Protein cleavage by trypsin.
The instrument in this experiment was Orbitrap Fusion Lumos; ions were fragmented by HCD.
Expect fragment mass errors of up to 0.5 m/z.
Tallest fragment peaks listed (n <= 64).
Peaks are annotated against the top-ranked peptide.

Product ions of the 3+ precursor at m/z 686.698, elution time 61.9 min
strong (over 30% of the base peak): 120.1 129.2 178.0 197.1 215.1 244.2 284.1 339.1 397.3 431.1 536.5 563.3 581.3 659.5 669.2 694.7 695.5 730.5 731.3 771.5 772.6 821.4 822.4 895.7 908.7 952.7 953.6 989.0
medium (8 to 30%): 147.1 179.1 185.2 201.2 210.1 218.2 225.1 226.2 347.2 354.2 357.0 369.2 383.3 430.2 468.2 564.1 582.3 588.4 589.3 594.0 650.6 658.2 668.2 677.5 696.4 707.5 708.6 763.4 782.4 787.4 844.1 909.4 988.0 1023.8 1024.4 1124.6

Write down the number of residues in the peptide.
It has 18 residues.

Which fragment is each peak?
y1-H2O at 129.2; y1 at 147.1; a2 at 215.1; b2-H2O at 225.1; y3 at 347.2; b3-H2O at 354.2; b4-H2O at 468.2; y9^2 at 536.5; y15^3 at 563.3; b5-H2O at 581.3; y5 at 588.4; y10^2 at 594.0; y11^2 at 659.5; y12^2 at 694.7; y13^2 at 730.5; y14^2 at 787.4; y15^2 at 844.1; y16^2 at 908.7

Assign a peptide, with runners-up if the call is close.
ELENLAAMDLELQKIAEK
Match confidence: 98%